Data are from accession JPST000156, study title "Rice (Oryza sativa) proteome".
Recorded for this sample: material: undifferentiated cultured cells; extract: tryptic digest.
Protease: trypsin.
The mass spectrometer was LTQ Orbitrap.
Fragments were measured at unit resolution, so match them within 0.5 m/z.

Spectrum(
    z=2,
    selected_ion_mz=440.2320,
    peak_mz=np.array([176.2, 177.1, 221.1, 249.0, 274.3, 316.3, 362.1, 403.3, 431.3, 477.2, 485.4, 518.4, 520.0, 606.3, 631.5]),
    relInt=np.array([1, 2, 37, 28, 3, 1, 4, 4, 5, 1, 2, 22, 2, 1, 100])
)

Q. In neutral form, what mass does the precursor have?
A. The expression (m/z − 1.00728) × 2 evaluates to 878.449 Da.

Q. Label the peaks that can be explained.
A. y2 274.3, y3 403.3, y4 518.4, y5 631.5, b2 249.0, b3 362.1, b4 477.2, b5 606.3, a2 221.1, parent-H2O^2 431.3

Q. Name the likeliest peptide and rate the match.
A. TFLDEVR [98%]

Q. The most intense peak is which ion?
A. Peak at m/z 631.5, assigned y5: the last 5 residues (LDEVR), charge 1+.

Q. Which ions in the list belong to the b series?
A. b2, b3, b4 and b5.

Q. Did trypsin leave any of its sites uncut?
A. It has none.

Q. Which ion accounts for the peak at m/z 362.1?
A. The peak at m/z 362.1 is the ion b3, which here means the first 3 residues (TFL), charge 1+.